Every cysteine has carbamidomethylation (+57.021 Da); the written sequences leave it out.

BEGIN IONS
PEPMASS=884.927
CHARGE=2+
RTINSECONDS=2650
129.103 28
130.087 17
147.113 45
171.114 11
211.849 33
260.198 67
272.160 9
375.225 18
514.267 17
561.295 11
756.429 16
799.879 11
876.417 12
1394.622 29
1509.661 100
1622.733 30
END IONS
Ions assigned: y1-H2O 129.10; y1-NH3 130.09; y1 147.11; b2 171.11; y2 260.20; b3 272.16; y3 375.23; y5 561.30; y13++ 799.88; parent-NH3++ 876.42; b12 1394.62; b13 1509.66; b14 1622.73
Leading candidate: VATLEEDRYMADDLK
Est. probability: 90%
Elemental formula: C75H121N19O28S; Intensity explained: 85%; Cleavages seen: 6 of 14; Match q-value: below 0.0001; Stretches of unproven order: V1-A2, L4-M10, A11-D12

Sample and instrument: The sample comes from Brucella abortus. Sample details: strain: 104-M; material: cells. The protease here was trypsin. Instrument = Q Exactive.